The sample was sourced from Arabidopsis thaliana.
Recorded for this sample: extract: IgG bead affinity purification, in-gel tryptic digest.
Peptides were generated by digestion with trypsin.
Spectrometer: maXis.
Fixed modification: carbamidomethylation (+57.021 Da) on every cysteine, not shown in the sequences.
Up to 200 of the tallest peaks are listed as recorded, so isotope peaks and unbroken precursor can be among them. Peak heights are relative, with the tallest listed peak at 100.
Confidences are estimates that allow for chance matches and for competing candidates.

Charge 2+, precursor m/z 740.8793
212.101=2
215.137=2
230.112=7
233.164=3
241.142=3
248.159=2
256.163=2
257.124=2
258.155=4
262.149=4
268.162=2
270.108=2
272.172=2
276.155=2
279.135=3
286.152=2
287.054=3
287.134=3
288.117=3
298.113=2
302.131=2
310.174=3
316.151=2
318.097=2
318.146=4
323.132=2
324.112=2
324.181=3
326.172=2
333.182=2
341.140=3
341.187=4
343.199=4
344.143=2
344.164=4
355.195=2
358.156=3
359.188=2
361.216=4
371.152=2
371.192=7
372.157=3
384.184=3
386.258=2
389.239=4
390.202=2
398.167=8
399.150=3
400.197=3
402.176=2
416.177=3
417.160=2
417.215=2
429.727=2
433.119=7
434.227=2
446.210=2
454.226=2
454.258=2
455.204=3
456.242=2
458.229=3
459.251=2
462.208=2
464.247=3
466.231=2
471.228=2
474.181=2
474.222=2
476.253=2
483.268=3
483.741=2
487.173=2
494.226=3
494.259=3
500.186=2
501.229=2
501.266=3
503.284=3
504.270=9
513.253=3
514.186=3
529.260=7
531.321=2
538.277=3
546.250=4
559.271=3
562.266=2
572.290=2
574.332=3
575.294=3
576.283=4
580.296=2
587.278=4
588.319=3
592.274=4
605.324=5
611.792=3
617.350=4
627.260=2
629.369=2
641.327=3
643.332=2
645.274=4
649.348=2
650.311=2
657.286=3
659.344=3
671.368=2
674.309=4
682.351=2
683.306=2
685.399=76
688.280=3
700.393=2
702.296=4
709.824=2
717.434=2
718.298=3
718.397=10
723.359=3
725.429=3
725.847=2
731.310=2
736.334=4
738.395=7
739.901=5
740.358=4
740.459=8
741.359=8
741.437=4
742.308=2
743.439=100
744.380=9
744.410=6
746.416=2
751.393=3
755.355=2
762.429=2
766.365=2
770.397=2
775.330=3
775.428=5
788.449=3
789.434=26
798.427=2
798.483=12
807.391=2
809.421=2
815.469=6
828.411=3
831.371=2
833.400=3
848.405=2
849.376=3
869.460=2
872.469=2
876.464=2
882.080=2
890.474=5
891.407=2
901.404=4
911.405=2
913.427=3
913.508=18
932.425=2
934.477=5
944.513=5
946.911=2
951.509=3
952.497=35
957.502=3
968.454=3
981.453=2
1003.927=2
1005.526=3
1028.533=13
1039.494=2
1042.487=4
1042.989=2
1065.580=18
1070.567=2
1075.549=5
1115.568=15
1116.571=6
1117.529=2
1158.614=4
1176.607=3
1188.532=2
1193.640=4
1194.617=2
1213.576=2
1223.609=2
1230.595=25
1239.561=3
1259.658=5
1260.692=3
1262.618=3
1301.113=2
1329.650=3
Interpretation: GETQLYATIDLEK - 0.99
Residues the ladder does not order: G1-T3, E12-K13
Fragment ions: {"270.108": "b3-H2O", "276.155": "y2", "288.117": "b3", "343.199": "int. TQL", "389.239": "y3", "398.167": "b4-H2O", "399.150": "b4-NH3", "416.177": "b4", "476.253": "int. QLYA", "501.266": "a5", "504.270": "y4", "529.260": "b5", "588.319": "y10-H2O^2+", "617.350": "y5", "674.309": "b6-H2O", "700.393": "y6-H2O", "718.397": "y6", "789.434": "y7", "952.497": "y8", "1065.580": "y9", "1176.607": "y10-NH3", "1193.640": "y10"}